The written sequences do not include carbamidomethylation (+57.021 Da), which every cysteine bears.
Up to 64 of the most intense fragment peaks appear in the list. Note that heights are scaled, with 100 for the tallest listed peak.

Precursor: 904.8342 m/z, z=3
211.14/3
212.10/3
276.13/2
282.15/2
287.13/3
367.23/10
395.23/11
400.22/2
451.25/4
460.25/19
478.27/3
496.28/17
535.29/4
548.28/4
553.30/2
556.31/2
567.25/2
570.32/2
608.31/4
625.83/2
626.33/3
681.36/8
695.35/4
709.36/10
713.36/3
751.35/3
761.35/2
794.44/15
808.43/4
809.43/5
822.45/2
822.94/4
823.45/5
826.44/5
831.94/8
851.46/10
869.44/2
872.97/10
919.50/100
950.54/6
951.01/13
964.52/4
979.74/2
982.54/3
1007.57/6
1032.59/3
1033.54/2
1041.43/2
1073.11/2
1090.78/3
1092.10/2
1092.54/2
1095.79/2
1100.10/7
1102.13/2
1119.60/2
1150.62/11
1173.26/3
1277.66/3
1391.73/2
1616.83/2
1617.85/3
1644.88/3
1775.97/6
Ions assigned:
608.31 → y5
709.36 → y6 +T
822.45 → y7 +L
919.50 → y8 +P
460.25 → y8++
1119.60 → y10 +SI
1391.73 → y13 +TGN
1616.83 → y15 +PQ
872.97 → y16++ +K
951.01 → y18++ +GV
1007.57 → y19++ +L
1100.10 → y21++ +GQ
1150.62 → y22++ +T
570.32 → b6
451.25 → y8-H2O++
282.15 → b3-NH3
395.23 → b4-NH3
496.28 → b5-NH3
553.30 → b6-NH3
681.36 → b7-NH3
794.44 → b8-NH3
851.46 → b9-NH3
950.54 → b10-NH3
831.94 → b17-NH3++
1775.97 → b18-NH3
211.14 → internal IP
287.13 → internal TGQ
400.22 → internal ITGQ
823.45 → y7 isotope
Peptide candidates: {"QVAITGQLGVKPQTGNSIPLTATNFR isolated at M+1": "90%"}
Monoisotopic mass: 2710.4766 Da
Intensity explained: 73%
Backbone bonds with an ion: 13 of 25
Protein: Nuclear factor related to kappa-B-binding protein (NFRKB, Q6P4R8)
Residues: 921-946
Precursor neutral mass: 2711.481 Da (M+1 peak)
Order not fixed by the main ion series: Q1-I4, G9-V10, P12-Q13, T14-N16, S17-I18, A22-R26

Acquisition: Sample source (organism): Homo sapiens. Recorded for this sample: strain: U2OS; treatment: hydroxyurea; time: 2 h; extract: His10-SUMO-2 conjugate purification (denaturing). The peptides result from digestion with trypsin. How were the ions fragmented? By HCD.